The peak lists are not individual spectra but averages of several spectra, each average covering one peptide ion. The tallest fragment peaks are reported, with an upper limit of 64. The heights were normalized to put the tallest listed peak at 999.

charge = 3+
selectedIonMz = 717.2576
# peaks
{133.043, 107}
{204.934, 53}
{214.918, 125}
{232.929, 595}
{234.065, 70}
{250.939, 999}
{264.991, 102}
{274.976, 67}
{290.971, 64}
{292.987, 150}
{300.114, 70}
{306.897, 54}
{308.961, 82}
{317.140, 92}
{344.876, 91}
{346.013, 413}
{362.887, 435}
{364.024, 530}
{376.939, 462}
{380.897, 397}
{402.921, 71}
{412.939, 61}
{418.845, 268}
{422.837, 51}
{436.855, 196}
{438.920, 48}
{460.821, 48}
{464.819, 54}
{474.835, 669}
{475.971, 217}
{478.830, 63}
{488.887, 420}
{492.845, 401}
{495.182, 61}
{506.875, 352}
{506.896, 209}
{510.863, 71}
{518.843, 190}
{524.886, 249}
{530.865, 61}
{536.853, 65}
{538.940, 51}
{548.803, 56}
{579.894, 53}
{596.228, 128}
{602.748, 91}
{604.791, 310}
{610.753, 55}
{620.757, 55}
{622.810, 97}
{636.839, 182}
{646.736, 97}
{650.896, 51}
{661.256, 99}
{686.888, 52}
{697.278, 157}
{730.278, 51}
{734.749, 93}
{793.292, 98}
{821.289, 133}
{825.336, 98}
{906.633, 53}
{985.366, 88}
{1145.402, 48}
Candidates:
- C[+57.0215]RPSC[+57.0215]C[+57.0215]PSC[+57.0215]C[+57.0215]QTTC[+57.0215]C[+57.0215]R (highly likely)
Residues the ladder does not order: C1-R2, P3-C5, P7-S8, C14-R16
Fragment ions: a1 133.043, b2-NH3 300.114, b2 317.140, y3 495.182, y4 596.228, b5 661.256, y5 697.278, a6 793.292, b6 821.289, y6 825.336, y7 985.366, y8 1145.402

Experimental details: The sample material stems from Homo sapiens. The fragmentation method was HCD.